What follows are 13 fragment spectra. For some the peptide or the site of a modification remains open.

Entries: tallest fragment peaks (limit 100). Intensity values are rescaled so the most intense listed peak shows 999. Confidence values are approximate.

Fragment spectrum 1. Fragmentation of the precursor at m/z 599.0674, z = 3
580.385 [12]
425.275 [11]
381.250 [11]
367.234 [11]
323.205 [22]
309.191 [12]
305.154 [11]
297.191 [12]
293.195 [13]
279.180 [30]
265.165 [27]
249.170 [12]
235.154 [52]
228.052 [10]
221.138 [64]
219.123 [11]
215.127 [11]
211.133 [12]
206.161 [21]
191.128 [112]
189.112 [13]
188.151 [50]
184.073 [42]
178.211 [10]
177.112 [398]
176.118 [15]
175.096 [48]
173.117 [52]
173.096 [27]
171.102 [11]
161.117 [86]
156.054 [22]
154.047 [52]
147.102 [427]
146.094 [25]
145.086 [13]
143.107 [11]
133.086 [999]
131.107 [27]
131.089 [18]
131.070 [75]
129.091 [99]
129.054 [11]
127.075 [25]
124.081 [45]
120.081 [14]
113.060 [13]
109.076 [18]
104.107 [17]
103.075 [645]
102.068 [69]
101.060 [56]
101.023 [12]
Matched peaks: none
Likeliest peptide: not identified

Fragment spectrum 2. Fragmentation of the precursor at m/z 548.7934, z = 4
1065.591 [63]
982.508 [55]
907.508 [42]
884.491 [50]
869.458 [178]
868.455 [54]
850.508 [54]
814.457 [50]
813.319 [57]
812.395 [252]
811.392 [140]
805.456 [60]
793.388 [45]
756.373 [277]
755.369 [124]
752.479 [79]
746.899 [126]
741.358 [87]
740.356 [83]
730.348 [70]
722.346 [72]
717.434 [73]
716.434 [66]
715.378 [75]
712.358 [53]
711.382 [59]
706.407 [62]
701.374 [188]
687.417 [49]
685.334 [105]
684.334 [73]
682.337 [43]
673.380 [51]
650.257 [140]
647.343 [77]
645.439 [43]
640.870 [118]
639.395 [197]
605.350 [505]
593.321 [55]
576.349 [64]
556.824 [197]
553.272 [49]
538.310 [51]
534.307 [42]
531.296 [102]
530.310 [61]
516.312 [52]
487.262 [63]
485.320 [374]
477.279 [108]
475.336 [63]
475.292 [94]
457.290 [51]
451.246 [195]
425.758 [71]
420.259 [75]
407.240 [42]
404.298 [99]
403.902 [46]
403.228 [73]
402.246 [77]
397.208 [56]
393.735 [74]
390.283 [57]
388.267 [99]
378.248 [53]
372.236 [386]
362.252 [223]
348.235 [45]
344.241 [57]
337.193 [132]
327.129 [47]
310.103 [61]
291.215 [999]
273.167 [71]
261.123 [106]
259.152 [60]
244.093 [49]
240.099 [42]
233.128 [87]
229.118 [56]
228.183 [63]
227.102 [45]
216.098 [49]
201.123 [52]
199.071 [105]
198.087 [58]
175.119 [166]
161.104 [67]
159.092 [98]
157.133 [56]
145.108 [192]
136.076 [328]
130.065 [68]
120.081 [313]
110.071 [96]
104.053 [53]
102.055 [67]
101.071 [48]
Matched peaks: none
Likeliest peptide: not identified

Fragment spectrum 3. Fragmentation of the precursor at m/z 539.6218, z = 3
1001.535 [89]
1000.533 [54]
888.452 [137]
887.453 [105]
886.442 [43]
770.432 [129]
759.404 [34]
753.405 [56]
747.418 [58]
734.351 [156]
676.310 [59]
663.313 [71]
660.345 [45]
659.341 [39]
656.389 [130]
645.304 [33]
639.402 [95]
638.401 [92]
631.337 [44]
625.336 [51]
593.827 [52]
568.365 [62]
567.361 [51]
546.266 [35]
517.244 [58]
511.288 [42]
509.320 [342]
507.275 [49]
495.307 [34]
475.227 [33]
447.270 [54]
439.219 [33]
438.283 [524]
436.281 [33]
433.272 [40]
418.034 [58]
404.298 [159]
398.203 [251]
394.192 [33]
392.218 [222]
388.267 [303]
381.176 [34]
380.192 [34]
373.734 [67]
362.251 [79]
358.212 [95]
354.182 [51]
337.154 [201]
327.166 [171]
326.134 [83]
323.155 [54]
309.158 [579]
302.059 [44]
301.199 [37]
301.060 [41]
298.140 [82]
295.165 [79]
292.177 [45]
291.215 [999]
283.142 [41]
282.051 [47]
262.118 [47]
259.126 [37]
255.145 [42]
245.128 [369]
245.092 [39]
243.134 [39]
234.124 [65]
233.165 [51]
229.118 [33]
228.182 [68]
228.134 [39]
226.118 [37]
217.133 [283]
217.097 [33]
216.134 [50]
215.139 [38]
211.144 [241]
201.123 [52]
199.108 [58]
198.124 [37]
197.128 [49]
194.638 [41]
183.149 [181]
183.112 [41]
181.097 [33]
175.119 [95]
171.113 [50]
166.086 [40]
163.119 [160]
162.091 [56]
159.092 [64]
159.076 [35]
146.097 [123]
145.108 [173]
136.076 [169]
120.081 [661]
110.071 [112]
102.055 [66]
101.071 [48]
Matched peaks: none
Likeliest peptide: no peptide assigned

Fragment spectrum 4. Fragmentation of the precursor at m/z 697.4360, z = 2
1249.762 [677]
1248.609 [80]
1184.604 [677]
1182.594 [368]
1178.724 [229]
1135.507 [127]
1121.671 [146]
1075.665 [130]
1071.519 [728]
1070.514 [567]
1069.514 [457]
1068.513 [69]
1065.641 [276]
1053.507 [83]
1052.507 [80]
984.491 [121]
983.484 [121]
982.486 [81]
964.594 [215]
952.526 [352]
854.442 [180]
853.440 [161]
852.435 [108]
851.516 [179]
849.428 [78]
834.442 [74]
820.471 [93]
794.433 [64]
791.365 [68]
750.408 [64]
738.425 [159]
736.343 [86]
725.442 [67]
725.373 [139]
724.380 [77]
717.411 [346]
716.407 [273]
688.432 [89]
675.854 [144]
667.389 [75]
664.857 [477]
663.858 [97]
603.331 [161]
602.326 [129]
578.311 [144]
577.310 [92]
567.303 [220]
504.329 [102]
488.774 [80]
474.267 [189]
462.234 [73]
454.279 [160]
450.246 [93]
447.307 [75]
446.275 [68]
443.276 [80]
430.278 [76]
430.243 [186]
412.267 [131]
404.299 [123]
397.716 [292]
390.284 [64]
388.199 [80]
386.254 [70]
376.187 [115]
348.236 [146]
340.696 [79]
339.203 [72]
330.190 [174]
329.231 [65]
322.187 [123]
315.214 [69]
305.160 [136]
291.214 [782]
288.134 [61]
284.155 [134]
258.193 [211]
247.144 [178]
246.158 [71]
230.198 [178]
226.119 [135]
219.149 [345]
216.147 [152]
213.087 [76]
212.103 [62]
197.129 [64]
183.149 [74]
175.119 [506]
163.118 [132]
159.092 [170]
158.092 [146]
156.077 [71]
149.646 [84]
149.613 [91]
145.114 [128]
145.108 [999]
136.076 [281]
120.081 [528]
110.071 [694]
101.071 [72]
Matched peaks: none
Likeliest peptide: not identified

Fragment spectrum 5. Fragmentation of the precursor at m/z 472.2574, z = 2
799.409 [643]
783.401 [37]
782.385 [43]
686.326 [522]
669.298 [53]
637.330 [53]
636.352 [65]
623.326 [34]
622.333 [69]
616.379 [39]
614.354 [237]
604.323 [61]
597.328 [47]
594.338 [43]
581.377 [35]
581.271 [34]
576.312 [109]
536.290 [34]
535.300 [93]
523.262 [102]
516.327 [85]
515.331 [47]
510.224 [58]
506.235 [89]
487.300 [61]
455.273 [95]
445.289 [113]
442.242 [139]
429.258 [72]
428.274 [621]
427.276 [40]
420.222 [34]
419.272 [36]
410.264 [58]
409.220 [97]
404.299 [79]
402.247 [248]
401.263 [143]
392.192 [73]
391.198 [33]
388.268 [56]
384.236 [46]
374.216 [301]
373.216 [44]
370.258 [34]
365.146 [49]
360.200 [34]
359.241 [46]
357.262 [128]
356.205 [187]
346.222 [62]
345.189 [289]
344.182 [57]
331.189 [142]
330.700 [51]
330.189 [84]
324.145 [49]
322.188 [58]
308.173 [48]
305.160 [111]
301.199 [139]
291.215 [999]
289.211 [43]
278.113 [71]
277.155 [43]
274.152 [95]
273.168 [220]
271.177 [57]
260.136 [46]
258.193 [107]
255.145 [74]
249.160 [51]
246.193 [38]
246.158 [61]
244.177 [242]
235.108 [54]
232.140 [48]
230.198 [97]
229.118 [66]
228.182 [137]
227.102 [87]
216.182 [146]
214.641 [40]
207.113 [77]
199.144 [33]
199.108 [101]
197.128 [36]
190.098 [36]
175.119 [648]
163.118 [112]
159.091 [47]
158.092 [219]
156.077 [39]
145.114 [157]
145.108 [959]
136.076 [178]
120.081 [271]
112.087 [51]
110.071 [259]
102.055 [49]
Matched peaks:
175.119 y1 +R
322.188 y2 +F
273.168 b2 +(itraq4)-GA
360.200 b3 +S
523.262 b4 +Y
622.333 b5 +V
158.092 y1-NH3
305.160 y2-NH3
604.323 b5-H2O
594.338 a5
112.087 immonium R-NH3
120.081 immonium F
136.076 immonium Y
145.108 tag ion
Likeliest peptide: (itraq4)-GASYVFR
Confidence: low
Next best: (itraq4)-YGSAVFR - very low
Another sequence also explains some of the peaks.

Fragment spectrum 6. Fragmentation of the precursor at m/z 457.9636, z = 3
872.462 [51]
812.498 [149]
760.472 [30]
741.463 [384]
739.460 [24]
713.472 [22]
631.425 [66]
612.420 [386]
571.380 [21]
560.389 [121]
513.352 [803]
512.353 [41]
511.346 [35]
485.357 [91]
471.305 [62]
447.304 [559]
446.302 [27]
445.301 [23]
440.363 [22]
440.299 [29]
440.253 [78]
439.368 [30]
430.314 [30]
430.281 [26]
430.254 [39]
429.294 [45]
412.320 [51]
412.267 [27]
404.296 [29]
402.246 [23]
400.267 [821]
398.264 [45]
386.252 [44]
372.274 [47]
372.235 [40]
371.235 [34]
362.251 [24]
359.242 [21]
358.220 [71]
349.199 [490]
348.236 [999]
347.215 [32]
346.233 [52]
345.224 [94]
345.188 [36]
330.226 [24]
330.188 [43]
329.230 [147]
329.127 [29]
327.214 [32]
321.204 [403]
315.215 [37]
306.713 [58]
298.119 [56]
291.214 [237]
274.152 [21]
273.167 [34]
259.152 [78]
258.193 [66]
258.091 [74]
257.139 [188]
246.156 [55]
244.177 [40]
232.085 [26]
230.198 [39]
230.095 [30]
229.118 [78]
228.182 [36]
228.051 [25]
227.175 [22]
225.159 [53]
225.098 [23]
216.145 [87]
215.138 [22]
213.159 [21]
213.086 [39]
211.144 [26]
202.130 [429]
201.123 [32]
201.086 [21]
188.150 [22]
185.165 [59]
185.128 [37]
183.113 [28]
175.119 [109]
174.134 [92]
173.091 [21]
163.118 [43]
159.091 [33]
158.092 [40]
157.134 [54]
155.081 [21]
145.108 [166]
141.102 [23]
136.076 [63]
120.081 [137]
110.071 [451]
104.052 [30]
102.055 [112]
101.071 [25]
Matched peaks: none
Likeliest peptide: no confident match

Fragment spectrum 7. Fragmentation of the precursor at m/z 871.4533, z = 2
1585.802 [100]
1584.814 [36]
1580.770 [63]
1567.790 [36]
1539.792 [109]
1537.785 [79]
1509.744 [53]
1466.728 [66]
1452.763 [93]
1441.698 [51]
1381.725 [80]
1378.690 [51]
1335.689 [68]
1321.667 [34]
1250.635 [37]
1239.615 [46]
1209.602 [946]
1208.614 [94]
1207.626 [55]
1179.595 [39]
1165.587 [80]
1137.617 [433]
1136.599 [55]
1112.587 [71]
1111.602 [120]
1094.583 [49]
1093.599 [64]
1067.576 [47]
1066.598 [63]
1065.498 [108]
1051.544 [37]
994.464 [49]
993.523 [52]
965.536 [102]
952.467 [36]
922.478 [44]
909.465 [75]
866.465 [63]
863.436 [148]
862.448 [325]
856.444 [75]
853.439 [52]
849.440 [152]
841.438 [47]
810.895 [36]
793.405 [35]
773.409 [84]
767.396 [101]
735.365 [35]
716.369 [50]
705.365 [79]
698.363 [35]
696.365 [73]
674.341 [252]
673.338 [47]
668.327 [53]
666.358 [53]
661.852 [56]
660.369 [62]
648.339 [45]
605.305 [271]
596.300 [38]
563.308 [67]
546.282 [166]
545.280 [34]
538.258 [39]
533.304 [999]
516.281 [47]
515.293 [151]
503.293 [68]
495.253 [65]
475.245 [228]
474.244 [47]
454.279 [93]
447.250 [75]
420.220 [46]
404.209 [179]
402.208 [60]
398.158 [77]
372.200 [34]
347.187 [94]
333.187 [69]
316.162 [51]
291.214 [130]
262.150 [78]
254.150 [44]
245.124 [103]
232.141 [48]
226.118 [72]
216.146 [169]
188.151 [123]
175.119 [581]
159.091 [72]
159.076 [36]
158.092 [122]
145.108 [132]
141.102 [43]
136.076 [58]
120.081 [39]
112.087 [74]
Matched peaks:
175.119 y1 +R
333.187 y3 +GT
420.220 y4 +S
533.304 y5 +L
698.363 b5
866.465 b7 +AP
1209.602 b12
605.305 b12(2+)
661.852 b13(2+) +L
705.365 b14(2+) +S
1466.728 b15 +G
1567.790 b16 +T
158.092 y1-NH3
316.162 y3-NH3
402.208 y4-H2O
515.293 y5-H2O
516.281 y5-NH3
716.369 y8-H2O
849.440 b7-NH3
596.300 b12-H2O(2+)
696.365 b14-H2O(2+)
1539.792 a16
862.448 prec-H2O(2+)
159.076 int GT
112.087 immonium R-NH3
145.108 tag ion
Likeliest peptide: (itraq4)-ENGPRAPAAGGSLSGTR
Confidence: low

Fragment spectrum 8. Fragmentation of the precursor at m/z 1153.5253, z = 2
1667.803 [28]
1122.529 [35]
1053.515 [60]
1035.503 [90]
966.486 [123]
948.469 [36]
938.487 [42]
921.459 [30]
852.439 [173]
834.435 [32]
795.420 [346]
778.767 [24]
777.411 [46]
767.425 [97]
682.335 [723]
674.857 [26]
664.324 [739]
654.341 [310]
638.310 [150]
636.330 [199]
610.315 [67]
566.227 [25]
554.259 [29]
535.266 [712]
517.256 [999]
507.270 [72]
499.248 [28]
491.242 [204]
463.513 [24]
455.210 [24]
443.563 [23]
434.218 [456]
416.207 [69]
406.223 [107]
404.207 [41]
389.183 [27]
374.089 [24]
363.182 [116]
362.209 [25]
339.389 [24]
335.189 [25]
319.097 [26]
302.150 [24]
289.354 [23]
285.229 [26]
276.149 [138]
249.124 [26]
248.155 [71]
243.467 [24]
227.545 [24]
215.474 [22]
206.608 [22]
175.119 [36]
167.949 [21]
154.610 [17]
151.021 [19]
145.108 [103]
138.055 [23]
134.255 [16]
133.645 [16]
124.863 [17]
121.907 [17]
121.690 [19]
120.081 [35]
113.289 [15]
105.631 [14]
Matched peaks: none
Likeliest peptide: unassigned

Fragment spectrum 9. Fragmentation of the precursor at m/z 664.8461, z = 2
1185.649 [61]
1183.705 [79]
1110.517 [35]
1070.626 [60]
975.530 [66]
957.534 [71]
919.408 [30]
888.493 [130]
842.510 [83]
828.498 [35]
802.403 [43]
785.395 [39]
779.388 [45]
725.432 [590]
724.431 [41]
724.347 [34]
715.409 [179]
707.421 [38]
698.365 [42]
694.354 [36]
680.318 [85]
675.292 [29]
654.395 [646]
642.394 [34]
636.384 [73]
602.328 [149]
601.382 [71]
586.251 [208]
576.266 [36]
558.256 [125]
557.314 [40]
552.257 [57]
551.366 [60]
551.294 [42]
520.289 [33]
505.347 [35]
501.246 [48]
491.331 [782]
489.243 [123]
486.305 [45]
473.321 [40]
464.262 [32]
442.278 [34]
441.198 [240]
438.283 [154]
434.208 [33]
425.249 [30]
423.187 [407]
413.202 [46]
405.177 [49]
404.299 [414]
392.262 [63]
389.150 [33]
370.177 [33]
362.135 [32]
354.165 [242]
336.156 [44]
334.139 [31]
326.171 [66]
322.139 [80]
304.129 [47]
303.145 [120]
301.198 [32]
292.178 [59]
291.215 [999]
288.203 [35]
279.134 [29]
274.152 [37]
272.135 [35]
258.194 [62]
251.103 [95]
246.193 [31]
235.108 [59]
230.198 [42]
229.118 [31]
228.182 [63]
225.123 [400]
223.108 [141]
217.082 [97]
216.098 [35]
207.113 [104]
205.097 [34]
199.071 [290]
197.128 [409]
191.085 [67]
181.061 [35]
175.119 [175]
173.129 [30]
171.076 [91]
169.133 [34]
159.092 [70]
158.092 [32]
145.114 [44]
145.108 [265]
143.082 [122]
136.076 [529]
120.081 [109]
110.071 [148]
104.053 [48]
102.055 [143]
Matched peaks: none
Likeliest peptide: unknown

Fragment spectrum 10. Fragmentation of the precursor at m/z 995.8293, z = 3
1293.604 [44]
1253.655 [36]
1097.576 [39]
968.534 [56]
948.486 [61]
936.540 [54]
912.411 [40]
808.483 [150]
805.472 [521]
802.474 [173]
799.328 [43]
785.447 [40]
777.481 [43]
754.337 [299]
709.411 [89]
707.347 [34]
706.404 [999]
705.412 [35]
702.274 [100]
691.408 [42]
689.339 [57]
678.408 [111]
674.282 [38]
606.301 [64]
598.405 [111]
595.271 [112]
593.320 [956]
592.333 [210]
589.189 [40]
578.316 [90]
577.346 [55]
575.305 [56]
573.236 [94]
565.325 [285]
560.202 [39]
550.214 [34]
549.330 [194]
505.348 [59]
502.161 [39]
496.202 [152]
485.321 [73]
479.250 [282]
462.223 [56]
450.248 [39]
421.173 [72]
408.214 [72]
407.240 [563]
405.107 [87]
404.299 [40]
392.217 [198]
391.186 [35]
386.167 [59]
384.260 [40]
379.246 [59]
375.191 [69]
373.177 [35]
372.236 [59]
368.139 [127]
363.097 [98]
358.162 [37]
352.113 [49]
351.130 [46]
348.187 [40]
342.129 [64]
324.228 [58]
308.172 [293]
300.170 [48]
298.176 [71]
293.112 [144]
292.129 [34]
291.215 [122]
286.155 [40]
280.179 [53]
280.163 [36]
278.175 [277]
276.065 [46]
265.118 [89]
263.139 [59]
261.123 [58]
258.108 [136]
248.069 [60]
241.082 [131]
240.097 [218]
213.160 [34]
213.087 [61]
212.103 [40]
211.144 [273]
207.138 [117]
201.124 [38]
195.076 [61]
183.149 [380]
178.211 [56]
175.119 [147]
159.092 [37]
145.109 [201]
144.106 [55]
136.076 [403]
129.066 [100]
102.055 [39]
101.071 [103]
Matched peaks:
175.119 y1 +R
754.337 y6
1293.604 y11
709.411 b6
808.483 b7 +V
936.540 b8 +Q
1253.655 b11 +TTD
578.316 b5-H2O
691.408 b6-H2O
101.071 immonium Q
136.076 immonium Y
145.109 tag ion
Likeliest peptide: (itraq4)-HGGLSLVQTTDYIYPIVDDPYMMGR
Confidence: low

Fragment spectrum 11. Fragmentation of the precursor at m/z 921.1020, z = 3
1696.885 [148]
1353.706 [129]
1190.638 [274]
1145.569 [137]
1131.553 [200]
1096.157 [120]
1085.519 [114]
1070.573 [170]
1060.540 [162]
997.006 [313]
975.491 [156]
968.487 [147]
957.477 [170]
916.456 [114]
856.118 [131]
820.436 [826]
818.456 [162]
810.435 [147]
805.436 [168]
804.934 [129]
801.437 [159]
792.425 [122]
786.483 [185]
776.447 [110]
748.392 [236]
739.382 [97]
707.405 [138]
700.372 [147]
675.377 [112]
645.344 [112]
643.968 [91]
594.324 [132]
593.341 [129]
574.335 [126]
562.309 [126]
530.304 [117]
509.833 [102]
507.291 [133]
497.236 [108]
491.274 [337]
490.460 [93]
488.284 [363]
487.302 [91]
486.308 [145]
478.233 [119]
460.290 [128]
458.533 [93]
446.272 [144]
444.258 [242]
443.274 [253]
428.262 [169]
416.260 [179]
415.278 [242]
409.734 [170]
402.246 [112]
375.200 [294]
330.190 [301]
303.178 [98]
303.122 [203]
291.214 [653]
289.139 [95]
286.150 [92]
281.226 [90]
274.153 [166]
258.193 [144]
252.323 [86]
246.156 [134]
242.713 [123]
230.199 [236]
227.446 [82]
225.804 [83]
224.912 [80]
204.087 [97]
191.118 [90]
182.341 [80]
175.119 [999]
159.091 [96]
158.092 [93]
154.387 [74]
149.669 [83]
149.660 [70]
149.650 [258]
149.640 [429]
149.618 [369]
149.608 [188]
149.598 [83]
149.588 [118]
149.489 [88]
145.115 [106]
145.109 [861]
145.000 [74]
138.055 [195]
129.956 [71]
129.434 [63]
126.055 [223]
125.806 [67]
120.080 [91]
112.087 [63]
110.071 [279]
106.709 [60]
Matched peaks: none
Likeliest peptide: no reliable match

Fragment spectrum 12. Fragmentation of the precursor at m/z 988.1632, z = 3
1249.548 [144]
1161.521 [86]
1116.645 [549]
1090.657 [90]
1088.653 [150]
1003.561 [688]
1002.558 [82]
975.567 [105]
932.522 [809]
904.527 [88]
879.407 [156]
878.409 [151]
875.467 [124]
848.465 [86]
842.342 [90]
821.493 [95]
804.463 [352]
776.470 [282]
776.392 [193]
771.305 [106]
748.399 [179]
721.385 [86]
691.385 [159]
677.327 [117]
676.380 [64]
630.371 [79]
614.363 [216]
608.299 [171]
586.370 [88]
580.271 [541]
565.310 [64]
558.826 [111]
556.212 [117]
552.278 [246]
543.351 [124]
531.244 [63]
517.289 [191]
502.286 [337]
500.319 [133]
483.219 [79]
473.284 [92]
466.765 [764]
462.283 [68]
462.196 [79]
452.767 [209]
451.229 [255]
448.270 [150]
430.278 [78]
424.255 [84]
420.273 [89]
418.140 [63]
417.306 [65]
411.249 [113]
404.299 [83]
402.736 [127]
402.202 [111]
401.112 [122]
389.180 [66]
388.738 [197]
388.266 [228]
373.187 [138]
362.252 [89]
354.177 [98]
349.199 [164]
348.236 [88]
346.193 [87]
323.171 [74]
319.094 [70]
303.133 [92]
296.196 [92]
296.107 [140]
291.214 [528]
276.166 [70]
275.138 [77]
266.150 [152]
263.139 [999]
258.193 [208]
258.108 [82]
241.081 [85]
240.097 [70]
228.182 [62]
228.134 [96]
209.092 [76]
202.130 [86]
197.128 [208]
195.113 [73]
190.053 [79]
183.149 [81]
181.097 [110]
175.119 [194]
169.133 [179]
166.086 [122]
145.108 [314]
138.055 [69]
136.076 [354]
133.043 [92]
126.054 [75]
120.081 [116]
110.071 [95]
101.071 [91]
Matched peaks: none
Likeliest peptide: no peptide assigned

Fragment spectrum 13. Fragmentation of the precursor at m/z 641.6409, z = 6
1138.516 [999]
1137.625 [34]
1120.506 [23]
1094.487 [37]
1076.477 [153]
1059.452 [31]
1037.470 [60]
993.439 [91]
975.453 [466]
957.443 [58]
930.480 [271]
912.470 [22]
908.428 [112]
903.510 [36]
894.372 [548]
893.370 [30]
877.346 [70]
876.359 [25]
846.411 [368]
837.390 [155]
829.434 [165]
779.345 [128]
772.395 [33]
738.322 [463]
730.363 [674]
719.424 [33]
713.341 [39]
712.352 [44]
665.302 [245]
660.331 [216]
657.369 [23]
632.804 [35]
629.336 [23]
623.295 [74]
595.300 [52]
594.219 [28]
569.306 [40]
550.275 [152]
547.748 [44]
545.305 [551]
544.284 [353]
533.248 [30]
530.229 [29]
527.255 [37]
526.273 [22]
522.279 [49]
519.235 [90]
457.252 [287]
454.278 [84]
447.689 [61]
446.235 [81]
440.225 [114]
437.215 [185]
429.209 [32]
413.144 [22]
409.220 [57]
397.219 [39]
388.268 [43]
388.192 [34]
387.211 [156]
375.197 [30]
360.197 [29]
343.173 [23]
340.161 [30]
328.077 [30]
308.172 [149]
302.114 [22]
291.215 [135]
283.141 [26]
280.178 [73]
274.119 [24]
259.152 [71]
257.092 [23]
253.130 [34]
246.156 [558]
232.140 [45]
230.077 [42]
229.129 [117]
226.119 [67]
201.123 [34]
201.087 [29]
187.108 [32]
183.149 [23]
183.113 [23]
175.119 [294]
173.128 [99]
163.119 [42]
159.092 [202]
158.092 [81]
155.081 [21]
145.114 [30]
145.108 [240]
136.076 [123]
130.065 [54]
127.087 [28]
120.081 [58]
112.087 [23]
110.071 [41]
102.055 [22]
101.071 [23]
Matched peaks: none
Likeliest peptide: unassigned

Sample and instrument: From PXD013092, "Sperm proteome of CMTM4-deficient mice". The sample was taken from Mus musculus. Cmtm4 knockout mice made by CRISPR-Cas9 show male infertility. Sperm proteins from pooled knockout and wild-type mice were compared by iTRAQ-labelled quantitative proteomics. Recorded for this sample: material: sperm; itraq mix: Cmtm4 knockout and wild type. Digestion enzyme: trypsin. The instrument was Q Exactive.